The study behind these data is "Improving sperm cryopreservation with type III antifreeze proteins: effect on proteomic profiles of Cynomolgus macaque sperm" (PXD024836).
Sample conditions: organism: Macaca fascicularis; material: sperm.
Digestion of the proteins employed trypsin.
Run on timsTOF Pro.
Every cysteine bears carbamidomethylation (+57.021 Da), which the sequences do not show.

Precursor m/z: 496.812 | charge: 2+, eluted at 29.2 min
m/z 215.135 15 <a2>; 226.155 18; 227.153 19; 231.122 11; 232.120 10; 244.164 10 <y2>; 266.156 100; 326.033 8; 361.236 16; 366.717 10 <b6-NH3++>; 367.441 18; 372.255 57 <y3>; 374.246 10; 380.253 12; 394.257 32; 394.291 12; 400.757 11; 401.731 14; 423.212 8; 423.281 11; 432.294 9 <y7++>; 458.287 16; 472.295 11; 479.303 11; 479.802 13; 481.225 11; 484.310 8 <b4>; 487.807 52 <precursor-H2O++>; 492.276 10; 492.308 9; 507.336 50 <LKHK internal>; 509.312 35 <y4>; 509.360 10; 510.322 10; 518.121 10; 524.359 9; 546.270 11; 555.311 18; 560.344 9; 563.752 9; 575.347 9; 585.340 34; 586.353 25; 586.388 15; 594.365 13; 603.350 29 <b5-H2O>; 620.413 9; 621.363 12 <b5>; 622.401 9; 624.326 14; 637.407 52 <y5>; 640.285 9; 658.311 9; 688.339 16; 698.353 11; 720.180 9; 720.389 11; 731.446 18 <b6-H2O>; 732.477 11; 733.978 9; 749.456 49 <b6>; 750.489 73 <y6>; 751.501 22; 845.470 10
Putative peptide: ELLKHKPK (firm, 99%)
Backbone bonds with an ion: 6 of 7; Precursor neutral mass: 991.609 Da; Peptide ends: one end was not made by the enzyme